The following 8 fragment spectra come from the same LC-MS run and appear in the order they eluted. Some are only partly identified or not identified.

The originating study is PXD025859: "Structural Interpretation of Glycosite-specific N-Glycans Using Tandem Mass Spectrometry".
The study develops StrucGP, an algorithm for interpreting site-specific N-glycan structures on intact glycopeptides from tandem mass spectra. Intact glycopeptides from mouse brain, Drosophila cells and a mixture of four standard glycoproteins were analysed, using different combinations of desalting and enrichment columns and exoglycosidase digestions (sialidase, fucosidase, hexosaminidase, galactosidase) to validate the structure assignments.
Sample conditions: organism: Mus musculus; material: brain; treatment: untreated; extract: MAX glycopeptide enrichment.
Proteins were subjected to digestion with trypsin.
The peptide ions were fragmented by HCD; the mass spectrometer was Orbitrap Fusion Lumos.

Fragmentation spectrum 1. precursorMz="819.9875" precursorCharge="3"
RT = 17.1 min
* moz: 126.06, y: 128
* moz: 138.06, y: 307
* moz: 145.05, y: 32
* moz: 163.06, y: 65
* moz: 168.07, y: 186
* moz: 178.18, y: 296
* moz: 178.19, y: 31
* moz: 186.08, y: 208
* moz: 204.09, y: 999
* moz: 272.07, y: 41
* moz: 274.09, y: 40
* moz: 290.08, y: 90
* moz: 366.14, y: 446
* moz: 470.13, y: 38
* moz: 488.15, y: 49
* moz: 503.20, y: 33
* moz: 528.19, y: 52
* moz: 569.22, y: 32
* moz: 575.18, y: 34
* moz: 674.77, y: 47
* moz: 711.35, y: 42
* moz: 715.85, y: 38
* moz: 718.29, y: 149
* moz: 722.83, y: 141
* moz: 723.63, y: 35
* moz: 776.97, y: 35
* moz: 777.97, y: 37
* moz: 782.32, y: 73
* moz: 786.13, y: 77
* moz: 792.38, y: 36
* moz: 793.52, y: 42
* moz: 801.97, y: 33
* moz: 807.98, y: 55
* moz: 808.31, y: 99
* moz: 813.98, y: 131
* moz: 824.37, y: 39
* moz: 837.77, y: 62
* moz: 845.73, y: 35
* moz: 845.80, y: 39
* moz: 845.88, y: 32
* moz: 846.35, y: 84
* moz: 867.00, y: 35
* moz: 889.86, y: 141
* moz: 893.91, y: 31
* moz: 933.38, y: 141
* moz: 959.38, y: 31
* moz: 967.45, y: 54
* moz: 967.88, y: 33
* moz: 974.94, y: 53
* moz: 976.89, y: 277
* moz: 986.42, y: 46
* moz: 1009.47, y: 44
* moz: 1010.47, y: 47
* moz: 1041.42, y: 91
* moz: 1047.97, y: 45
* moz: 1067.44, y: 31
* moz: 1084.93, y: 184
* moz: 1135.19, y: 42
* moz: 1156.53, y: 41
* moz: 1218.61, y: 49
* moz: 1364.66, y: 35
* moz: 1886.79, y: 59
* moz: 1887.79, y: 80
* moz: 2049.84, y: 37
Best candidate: EC(cam)SESSSQQSSQQSSHDDDSSR
P(correct): 0.90
Intensity explained: 27%
What each peak is:
| m/z | ion |
|---|---|
| 503.20 | y9^2+ |
| 674.77 | y12^2+ |
| 718.29 | y13^2+ |
| 782.32 | y14^2+ |
| 846.35 | y15^2+ |
| 889.86 | y16^2+ |
| 933.38 | y17^2+ |
| 976.89 | y18^2+ |
| 1041.42 | y19^2+ |
| 1084.93 | y20^2+ |
| 723.63 | y20^3+ |
| 776.97 | y21^3+ |
| 290.08 | b2 |
| 967.88 | y18-H2O^2+ |
| 272.07 | b2-H2O |
| 488.15 | b4-H2O |
| 575.18 | b5-H2O |
| 813.98 | precursor-H2O^3+ |

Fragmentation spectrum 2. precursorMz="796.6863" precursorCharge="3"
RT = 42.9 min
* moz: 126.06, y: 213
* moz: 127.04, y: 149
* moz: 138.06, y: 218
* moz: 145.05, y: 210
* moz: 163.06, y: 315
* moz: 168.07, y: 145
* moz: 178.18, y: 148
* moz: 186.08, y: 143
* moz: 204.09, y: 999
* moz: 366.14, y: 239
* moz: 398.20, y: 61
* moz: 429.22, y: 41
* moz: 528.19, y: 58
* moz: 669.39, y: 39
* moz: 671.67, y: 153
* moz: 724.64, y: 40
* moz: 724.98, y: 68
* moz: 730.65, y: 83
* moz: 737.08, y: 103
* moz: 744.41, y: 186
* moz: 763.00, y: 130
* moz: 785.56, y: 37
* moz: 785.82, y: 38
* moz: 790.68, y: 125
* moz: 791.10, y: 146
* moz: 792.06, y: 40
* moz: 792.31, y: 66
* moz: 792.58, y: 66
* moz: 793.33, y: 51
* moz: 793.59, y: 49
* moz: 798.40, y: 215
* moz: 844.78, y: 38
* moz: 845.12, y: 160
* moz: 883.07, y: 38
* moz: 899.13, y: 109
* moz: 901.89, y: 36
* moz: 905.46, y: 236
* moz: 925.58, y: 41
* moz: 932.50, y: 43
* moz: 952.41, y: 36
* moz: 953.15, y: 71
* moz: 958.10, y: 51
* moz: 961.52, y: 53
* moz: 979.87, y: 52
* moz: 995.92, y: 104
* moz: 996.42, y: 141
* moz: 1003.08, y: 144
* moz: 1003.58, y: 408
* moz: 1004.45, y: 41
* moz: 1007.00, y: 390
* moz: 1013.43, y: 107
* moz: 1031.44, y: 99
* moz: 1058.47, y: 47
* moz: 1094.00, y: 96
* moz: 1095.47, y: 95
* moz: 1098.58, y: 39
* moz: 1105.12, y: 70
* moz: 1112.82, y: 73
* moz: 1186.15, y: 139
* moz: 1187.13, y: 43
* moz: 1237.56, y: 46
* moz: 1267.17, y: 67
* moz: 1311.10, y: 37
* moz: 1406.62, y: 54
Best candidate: TPQASTYSYETSDRC(cam)YTTEK
P(correct): 0.90
Intensity explained: 12%
Organism: Mus musculus
What each peak is:
| m/z | ion |
|---|---|
| 901.89 | y14^2+ |
| 952.41 | y15^2+ |
| 995.92 | y16^2+ |
| 1031.44 | y17^2+ |
| 1095.47 | y18^2+ |
| 730.65 | y18^3+ |
| 763.00 | y19^3+ |
| 398.20 | b4 |
| 790.68 | precursor-H2O^3+ |
| 996.42 | y16^2+ 13C |

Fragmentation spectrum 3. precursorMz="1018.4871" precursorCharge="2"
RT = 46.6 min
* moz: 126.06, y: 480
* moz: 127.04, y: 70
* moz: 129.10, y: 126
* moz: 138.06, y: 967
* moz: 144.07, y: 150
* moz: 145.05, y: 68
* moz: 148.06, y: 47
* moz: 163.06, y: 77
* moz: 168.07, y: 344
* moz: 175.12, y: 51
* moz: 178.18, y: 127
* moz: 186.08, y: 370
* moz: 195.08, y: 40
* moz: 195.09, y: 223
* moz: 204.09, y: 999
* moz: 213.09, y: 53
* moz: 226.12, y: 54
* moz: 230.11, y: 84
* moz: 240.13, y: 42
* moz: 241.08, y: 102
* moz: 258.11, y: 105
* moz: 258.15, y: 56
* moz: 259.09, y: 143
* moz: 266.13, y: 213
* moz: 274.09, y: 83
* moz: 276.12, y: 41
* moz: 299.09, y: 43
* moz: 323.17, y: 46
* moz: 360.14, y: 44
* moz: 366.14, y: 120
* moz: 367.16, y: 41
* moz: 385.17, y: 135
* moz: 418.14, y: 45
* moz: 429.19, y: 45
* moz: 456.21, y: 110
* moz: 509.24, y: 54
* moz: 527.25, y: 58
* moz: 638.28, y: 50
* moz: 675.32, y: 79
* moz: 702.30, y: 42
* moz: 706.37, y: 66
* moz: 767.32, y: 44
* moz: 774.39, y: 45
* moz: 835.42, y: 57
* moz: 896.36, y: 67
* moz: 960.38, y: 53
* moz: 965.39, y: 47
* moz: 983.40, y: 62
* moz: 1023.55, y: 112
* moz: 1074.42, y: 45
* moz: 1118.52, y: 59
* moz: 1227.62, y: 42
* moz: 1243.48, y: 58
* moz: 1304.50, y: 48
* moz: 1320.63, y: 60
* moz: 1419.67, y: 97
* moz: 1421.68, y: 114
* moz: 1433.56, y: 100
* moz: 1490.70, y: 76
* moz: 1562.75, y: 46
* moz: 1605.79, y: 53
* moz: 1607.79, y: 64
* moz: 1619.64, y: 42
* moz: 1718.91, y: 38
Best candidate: GHAYSVTGAEEVESSGSLQK
P(correct): 0.90
Intensity explained: 14%
What each peak is:
| m/z | ion |
|---|---|
| 706.37 | y7 |
| 835.42 | y8 |
| 1320.63 | y13 |
| 1421.68 | y14 |
| 1607.79 | y16 |
| 195.09 | b2 |
| 266.13 | b3 |
| 429.19 | b4 |
| 129.10 | y1-H2O |
| 258.15 | y2-NH3 |

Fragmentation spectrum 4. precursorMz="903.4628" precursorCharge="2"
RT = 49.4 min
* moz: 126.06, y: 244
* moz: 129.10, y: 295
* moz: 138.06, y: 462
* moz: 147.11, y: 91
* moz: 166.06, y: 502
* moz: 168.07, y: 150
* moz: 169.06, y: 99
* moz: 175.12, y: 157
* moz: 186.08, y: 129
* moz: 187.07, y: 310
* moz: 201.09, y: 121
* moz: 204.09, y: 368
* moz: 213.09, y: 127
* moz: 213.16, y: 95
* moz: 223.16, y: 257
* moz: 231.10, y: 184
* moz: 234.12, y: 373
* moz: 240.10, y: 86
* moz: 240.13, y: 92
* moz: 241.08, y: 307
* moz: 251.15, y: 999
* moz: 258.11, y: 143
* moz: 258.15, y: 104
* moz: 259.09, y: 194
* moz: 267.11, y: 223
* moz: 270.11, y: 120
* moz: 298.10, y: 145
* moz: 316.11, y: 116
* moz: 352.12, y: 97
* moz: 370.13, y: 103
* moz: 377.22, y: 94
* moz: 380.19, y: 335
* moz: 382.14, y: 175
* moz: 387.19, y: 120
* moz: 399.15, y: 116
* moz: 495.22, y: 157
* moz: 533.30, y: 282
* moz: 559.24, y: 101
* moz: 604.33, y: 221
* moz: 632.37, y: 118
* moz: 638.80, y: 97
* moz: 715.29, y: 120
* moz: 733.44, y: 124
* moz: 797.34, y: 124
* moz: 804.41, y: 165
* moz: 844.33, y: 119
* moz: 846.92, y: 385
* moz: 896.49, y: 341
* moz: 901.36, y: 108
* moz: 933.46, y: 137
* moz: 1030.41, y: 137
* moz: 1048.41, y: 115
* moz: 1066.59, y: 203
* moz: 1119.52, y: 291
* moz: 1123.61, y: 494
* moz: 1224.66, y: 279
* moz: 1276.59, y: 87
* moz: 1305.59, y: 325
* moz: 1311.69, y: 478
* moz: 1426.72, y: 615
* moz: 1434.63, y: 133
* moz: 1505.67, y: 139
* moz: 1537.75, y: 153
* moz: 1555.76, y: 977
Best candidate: IHEDSTGGIYTVGVTTR
P(correct): 0.99
Intensity explained: 48%
What each peak is:
| m/z | ion |
|---|---|
| 175.12 | y1 |
| 377.22 | y3 |
| 533.30 | y5 |
| 632.37 | y6 |
| 896.49 | y8 |
| 1066.59 | y10 |
| 1123.61 | y11 |
| 1224.66 | y12 |
| 1311.69 | y13 |
| 1426.72 | y14 |
| 1555.76 | y15 |
| 846.92 | y16^2+ |
| 251.15 | b2 |
| 380.19 | b3 |
| 495.22 | b4 |
| 797.34 | b8 |
| 1537.75 | y15-H2O |
| 223.16 | a2 |
| 240.13 | internal TVG-H2O |
| 258.15 | internal TVG |
| 267.11 | internal HE |
| 382.14 | internal HED |
Apparently also in the isolation window: EGSSEKDEGEQEEEEGETEAEGEGEEAEAKEEK, charge 4, m/z 904.12; its peaks: y1 147.11, b2 187.07, y5 604.33, y7 804.41, y8 933.46, b10 1048.41, y10 1119.52, y12 1305.59, y13 1434.63, y14 1505.67

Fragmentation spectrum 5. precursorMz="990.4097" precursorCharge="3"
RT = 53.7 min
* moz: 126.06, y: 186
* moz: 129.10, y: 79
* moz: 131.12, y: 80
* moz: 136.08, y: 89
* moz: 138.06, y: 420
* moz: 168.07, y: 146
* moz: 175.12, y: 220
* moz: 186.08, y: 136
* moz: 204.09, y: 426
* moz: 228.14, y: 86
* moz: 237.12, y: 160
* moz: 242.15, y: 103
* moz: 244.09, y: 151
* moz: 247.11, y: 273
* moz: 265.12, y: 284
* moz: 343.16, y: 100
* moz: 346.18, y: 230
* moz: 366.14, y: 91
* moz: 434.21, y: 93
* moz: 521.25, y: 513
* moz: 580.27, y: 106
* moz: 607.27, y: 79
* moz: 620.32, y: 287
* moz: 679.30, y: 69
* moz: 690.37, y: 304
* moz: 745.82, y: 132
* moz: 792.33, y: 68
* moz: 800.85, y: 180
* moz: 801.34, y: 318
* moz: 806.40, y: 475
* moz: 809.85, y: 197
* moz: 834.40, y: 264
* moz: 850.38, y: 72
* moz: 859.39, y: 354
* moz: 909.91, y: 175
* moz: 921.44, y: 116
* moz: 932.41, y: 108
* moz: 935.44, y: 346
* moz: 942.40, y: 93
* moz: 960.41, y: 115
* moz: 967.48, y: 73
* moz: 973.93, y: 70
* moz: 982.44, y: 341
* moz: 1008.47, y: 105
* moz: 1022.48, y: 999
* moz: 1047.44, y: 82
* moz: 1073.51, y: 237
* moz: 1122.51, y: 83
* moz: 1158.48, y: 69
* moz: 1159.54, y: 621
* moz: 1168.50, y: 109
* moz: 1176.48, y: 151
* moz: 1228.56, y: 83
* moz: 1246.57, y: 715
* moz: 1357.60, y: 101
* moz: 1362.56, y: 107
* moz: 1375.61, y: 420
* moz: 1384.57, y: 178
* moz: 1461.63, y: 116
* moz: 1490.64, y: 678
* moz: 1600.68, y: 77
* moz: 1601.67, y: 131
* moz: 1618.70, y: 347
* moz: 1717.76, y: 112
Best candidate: SSSSASSEASETC(cam)QSVSEC(cam)SSPTSDWTK
P(correct): 0.60
What each peak is:
| m/z | ion |
|---|---|
| 834.40 | y7 |
| 921.44 | y8 |
| 1008.47 | y9 |
| 1168.50 | y10 |
| 1384.57 | y12 |
| 129.10 | y1-H2O |
| 244.09 | b3-H2O |

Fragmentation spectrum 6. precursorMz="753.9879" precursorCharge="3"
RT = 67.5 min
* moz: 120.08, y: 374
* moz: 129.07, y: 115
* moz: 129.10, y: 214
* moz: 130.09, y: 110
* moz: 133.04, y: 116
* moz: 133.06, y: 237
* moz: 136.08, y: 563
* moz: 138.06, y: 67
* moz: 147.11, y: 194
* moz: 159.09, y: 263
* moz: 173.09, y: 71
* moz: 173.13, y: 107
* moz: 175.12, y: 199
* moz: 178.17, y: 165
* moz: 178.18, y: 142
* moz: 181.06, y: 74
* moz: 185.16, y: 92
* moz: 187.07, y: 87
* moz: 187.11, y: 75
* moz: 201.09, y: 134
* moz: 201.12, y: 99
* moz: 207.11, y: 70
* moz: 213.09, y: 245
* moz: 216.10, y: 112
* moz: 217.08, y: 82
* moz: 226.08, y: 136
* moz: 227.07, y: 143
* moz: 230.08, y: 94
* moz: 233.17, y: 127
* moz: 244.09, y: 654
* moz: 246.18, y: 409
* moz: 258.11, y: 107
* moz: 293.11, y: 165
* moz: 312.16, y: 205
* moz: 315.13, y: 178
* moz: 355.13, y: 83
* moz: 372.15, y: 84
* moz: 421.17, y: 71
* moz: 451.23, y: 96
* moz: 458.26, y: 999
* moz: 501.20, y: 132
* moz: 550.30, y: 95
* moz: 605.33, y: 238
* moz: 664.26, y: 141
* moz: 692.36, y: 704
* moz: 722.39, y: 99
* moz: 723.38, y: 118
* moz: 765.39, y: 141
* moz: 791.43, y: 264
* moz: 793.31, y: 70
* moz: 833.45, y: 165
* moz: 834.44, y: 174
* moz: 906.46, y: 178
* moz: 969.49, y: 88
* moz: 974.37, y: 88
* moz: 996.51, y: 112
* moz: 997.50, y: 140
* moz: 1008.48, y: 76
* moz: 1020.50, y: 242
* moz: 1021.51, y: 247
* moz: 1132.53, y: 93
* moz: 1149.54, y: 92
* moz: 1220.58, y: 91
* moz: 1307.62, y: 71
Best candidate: DQAGEYEC(cam)SAENDVSFPDVK
P(correct): 0.99
Intensity explained: 73%
What each peak is:
| m/z | ion |
|---|---|
| 147.11 | y1 |
| 246.18 | y2 |
| 458.26 | y4 |
| 605.33 | y5 |
| 692.36 | y6 |
| 791.43 | y7 |
| 906.46 | y8 |
| 1020.50 | y9 |
| 1149.54 | y10 |
| 1220.58 | y11 |
| 1307.62 | y12 |
| 244.09 | b2 |
| 315.13 | b3 |
| 372.15 | b4 |
| 501.20 | b5 |
| 664.26 | b6 |
| 793.31 | b7 |
| 129.10 | y1-H2O |
| 130.09 | y1-NH3 |
| 1132.53 | y10-NH3 |
| 226.08 | b2-H2O |
| 227.07 | b2-NH3 |
| 355.13 | b4-NH3 |
| 216.10 | a2 |
| 129.07 | internal AG |
| 173.09 | internal AE-CO |
| 187.07 | internal GE |
| 187.11 | internal VS |
| 201.09 | internal AE |
| 213.09 | internal PD |
| 230.08 | internal ND |
| 258.11 | internal AGE |
| 293.11 | internal EY |
| 312.16 | internal PDV |
| 421.17 | internal AGEY |
| 120.08 | immonium F |
| 133.04 | immonium C(cam) |
| 136.08 | immonium Y |
| 1021.51 | y9 13C |

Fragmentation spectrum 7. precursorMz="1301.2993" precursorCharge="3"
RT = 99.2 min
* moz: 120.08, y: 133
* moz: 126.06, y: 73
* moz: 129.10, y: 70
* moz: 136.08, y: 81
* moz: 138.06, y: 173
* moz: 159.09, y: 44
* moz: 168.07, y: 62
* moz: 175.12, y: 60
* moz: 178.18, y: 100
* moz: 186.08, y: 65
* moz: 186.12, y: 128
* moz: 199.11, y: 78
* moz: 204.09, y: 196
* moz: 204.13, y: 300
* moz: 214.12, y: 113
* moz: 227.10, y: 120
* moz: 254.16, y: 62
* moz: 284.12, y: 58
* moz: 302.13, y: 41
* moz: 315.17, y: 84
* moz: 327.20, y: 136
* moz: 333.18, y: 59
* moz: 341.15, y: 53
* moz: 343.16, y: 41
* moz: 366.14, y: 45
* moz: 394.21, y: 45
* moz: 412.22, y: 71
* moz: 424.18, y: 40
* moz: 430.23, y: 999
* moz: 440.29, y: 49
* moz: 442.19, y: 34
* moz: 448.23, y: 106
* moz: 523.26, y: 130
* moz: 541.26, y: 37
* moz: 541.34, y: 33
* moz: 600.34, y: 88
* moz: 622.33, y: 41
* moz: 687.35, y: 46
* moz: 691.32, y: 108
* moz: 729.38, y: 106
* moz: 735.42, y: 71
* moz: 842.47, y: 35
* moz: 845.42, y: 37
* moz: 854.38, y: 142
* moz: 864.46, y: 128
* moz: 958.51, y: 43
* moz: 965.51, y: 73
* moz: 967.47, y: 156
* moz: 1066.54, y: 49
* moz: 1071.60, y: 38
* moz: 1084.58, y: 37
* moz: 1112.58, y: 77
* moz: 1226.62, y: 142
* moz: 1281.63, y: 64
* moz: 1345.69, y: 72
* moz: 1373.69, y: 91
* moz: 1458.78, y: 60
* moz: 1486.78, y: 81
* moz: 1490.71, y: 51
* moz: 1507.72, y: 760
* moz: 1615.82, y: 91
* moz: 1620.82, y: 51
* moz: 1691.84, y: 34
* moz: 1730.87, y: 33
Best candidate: NVILTSGC(cam)IIGAC(cam)C(cam)SLNTFEAIPENTVIYGADC(cam)LR
P(correct): 0.99
Intensity explained: 38%
Organism: Mus musculus
What each peak is:
| m/z | ion |
|---|---|
| 175.12 | y1 |
| 448.23 | y3 |
| 691.32 | y6 |
| 854.38 | y7 |
| 967.47 | y8 |
| 1066.54 | y9 |
| 1281.63 | y11 |
| 1507.72 | y13 |
| 1620.82 | y14 |
| 1691.84 | y15 |
| 214.12 | b2 |
| 327.20 | b3 |
| 440.29 | b4 |
| 541.34 | b5 |
| 845.42 | b8 |
| 958.51 | b9 |
| 1071.60 | b10 |
| 186.12 | a2 |
| 315.17 | internal SLN |
| 341.15 | internal PEN |
| 442.19 | internal PENT |
| 541.26 | internal PENTV |
| 120.08 | immonium F |
| 136.08 | immonium Y |

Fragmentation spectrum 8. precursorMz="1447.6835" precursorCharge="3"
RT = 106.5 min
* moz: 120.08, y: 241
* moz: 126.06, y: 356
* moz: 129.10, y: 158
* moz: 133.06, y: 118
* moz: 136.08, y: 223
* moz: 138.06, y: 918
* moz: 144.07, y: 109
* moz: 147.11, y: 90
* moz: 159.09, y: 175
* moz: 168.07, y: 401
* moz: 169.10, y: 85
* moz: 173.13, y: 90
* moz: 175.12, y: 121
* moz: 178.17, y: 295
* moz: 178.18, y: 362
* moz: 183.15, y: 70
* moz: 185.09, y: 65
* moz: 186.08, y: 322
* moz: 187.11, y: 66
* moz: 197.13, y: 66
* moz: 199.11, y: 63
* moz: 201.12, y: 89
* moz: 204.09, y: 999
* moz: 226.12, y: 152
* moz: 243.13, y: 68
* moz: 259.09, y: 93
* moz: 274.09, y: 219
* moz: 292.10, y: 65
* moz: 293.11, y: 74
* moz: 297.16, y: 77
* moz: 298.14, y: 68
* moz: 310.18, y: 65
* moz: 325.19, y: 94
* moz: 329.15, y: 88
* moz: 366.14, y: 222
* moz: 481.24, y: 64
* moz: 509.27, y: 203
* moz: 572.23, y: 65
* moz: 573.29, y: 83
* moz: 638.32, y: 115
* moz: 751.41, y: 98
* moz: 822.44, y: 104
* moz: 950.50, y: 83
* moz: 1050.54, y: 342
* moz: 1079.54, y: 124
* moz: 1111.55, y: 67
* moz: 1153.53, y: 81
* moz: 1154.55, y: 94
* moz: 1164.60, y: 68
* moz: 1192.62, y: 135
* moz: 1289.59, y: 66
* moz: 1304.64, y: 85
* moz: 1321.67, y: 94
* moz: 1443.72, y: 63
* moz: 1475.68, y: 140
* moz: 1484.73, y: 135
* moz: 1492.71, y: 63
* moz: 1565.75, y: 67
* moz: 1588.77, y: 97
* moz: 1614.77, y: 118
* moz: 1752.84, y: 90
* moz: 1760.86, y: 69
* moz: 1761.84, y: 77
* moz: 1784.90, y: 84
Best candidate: VSLSATDC(cam)YIVHEIYSGENAQDQFEYELEQALEAQYK
P(correct): 0.90
Intensity explained: 26%
Organism: Mus musculus
What each peak is:
| m/z | ion |
|---|---|
| 147.11 | y1 |
| 310.18 | y2 |
| 509.27 | y4 |
| 638.32 | y5 |
| 751.41 | y6 |
| 822.44 | y7 |
| 950.50 | y8 |
| 1079.54 | y9 |
| 1192.62 | y10 |
| 1321.67 | y11 |
| 1484.73 | y12 |
| 1760.86 | y14 |
| 187.11 | b2 |
| 1475.68 | b13 |
| 1588.77 | b14 |
| 129.10 | y1-H2O |
| 1304.64 | y11-NH3 |
| 169.10 | b2-H2O |
| 329.15 | internal EQA |
| 120.08 | immonium F |
| 136.08 | immonium Y |